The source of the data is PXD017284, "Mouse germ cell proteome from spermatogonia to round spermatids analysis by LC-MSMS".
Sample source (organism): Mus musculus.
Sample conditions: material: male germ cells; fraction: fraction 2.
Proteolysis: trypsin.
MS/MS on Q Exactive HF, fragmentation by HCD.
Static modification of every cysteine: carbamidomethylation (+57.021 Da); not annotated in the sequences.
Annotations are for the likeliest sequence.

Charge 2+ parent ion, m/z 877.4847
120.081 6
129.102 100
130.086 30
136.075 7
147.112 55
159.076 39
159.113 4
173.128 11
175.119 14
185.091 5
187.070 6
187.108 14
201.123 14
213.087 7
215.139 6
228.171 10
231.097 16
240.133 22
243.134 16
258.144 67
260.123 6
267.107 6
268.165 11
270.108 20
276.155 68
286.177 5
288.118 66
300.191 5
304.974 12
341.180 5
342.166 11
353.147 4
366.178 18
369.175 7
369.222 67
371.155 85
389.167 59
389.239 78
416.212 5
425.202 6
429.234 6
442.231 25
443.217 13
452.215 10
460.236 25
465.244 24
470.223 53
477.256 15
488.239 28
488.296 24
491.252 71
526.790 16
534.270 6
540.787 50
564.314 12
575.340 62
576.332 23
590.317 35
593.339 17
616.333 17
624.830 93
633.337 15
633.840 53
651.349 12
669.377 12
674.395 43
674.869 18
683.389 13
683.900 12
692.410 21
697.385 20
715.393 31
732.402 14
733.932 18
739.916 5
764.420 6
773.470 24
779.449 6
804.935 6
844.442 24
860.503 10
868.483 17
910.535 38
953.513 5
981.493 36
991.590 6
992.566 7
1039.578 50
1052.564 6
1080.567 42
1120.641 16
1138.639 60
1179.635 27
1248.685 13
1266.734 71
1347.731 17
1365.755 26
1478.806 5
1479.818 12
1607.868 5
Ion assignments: {"y1-H2O": 129.102, "y1-NH3": 130.086, "y1": 147.112, "b2": 159.076, "int VS-CO": 159.113, "int TV-CO": 173.128, "int GE": 187.070, "int VS": 187.108, "int TV": 201.123, "int ET-H2O": 213.087, "int LE-CO": 215.139, "int VK": 228.171, "int ET": 231.097, "int LE": 243.134, "y2-H2O": 258.144, "a3": 260.123, "int EH": 267.107, "int VVS-H2O": 268.165, "b3-H2O": 270.108, "y2": 276.155, "int VVS": 286.177, "b3": 288.118, "int SVL": 300.191, "int VEH": 366.178, "b4-H2O": 371.155, "b4": 389.167, "y3": 389.239, "int SVLE": 429.234, "a5": 460.236, "int VEHV": 465.244, "b5-H2O": 470.223, "b5": 488.239, "b9++": 491.252, "b10++": 540.787, "y5": 575.340, "b11++": 590.317, "b6": 616.333, "b12-H2O++": 624.830, "b12++": 633.840, "y6": 674.395, "b13-NH3++": 674.869, "b7-H2O": 697.385, "b7": 715.393, "y13++": 733.932, "b14++": 739.916, "y7": 773.470, "b8": 844.442, "precursor-H2O++": 868.483, "y8": 910.535, "b9": 981.493, "y9": 1039.578, "b10": 1080.567, "y10-H2O": 1120.641, "y10": 1138.639, "b11": 1179.635, "y11": 1266.734, "b13-H2O": 1347.731, "b13": 1365.755, "b14": 1478.806, "b15": 1607.868}
Candidate: TGETVKVEHVVSVLEK, probability 0.99
Elemental formula: C77H132N20O26
Error: -4.2 ppm
Intensity explained: 79%
Backbone bonds with an ion: 14 of 15
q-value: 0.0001
From protein: UDP-glucose:glycoprotein glucosyltransferase 1 (Uggt1, Q6P5E4)